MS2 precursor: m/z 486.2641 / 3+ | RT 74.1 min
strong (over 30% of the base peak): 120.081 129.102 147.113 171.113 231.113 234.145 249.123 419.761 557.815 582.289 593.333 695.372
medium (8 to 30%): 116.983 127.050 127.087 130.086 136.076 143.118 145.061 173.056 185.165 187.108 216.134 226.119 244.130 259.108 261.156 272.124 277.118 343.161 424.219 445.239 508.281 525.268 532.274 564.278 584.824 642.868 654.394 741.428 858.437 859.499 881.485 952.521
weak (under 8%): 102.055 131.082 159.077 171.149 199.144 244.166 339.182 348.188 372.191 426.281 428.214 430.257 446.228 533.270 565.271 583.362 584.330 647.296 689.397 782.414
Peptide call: GDVAVVRIN[Deamidated]SPNSK
Estimated confidence: 98%
Modified residues: deamidation on N9
Molecular formula: C61H105N19O22
Calculated mass: 1455.7682 Da
Share of listed intensity explained: 45%
Bonds covered: 10 of 13
From protein: Trifunctional enzyme subunit alpha, mitochondrial (HADHA, P40939)
Position in protein: 47-60
Species: Homo sapiens
Measured neutral mass: 1455.770 Da
Order not fixed by the main ion series: G1-D2, V6-I8
Labelled peaks: 129.102 is y1-H2O+ | 130.086 is y1-NH3+ | 145.061 is a2+ | 147.113 is y1+ | 173.056 is b2+ | 216.134 is y2-H2O+ | 234.145 is y2+ | 244.130 is a3+ | 272.124 is b3+ | 343.161 is b4+ | 348.188 is y3+ | 424.219 is b5-H2O+ | 426.281 is internal AVVR | 428.214 is y4-NH3+ | 445.239 is y4+ | 508.281 is y9++ | 532.274 is y5+ | 557.815 is y10++ | 584.330 is y11-H2O++ | 584.824 is y11-NH3++ | 593.333 is y11++ | 642.868 is y12++ | 647.296 is y6+

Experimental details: Taxonomy: Homo sapiens. Proteins were cut into peptides with trypsin. The experiment used HCD for fragmentation.